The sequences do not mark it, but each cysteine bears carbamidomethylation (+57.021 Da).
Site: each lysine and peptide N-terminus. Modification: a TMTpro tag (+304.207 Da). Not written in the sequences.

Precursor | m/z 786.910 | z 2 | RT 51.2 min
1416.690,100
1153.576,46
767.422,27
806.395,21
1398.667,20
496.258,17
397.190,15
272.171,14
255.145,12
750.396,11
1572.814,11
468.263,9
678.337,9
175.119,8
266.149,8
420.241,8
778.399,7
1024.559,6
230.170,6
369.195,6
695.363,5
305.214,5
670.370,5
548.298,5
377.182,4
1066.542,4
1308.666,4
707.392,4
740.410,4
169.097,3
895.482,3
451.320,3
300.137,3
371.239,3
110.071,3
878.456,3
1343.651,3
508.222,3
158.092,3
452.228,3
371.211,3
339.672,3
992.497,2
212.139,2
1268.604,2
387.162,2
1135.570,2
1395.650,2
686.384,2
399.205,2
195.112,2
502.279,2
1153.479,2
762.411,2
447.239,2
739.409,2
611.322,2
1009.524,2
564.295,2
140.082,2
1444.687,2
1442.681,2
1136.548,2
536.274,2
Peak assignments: [(158.092, "y1-NH3"), (169.097, "PA internal"), (175.119, "y1"), (195.112, "PP internal"), (255.145, "y2-NH3"), (266.149, "PPA internal"), (272.171, "y2"), (300.137, "PAM internal"), (305.214, "intact tag"), (371.239, "y3"), (387.162, "SGNQ internal"), (397.190, "PPAM internal"), (399.205, "PAMV internal"), (420.241, "b1"), (496.258, "PPAMV internal"), (502.279, "y4"), (564.295, "b3"), (670.370, "y6"), (678.337, "b4"), (750.396, "y7-NH3"), (767.422, "y7"), (778.399, "p-NH3^2"), (806.395, "b5"), (878.456, "y8-NH3"), (895.482, "y8"), (992.497, "y9-NH3"), (1009.524, "y9"), (1066.542, "y10"), (1135.570, "y11-H2O"), (1136.548, "y11-NH3"), (1153.576, "y11"), (1572.814, "p")]
Rank 1: DSGNQPPAMVPR
Estimated confidence: 0.99
Modified residues: only the fixed ones
Molecular formula: C60[13C]7H110N18[15N]2O21S
Calculated mass: 1571.8051 Da
Matched intensity: 55%
Cleavages seen: 10 of 11
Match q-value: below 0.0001
Protein match: Glutathione S-transferase kappa 1 (Gstk1, Q9DCM2)
Position in protein: 50-61
Protein's organism: Mus musculus
Measured neutral mass: 1571.805 Da

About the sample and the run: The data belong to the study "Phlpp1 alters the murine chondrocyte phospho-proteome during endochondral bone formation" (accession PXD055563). Sampled organism(s): Mus musculus. Sample conditions: material: chondrocytes; extract: total protein (unenriched); fraction: 06. Peptides were produced with trypsin as the protease. For these measurements the instrument was Orbitrap Fusion Lumos.